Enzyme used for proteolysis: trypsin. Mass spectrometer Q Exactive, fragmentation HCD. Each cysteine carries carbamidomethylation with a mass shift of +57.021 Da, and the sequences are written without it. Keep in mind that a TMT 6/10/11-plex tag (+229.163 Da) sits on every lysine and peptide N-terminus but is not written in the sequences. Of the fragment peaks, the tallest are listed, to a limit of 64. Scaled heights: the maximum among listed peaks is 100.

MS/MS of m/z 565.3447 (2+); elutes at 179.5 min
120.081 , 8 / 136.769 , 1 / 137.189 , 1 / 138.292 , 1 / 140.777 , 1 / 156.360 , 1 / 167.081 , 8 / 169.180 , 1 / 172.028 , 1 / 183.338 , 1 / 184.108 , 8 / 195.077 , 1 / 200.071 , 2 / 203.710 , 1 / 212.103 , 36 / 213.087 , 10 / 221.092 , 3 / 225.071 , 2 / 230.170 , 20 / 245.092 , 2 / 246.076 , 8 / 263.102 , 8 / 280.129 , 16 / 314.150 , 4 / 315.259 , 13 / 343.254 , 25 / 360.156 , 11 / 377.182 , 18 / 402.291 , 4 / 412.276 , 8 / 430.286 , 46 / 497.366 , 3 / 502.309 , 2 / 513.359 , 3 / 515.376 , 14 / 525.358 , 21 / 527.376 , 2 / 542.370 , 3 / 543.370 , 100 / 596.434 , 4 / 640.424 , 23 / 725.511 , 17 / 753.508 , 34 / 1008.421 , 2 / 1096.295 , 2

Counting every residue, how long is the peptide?
Length: 8 residues.

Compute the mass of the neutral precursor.
The m/z less the proton mass (1.00728), all multiplied by 2, is 1128.675 Da.

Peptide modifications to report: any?
The answer is no.

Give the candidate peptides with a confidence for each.
ISLPLPNF
Match probability: 98%

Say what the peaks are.
b3: 543.370
b2: 430.286
internal PN: 212.103
b5: 753.508
b1: 343.254
b4: 640.424
b3-H2O: 525.358
whole tag: 230.170
y3: 377.182
a5: 725.511
y2: 280.129
a3: 515.376
a1: 315.259
y3-NH3: 360.156
b2-H2O: 412.276
y2-NH3: 263.102
internal PN-CO: 184.108
F immonium: 120.081
a2: 402.291

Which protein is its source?
Vimentin (VIM, P08670), residues 411 to 418; number of other genes with the same peptide: 1.

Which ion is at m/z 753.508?
That peak, m/z 753.508, is b5: the first 5 residues (ISLPL), charge 1+.

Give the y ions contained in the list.
y2 and y3.

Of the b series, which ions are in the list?
b1, b2, b3, b4 and b5.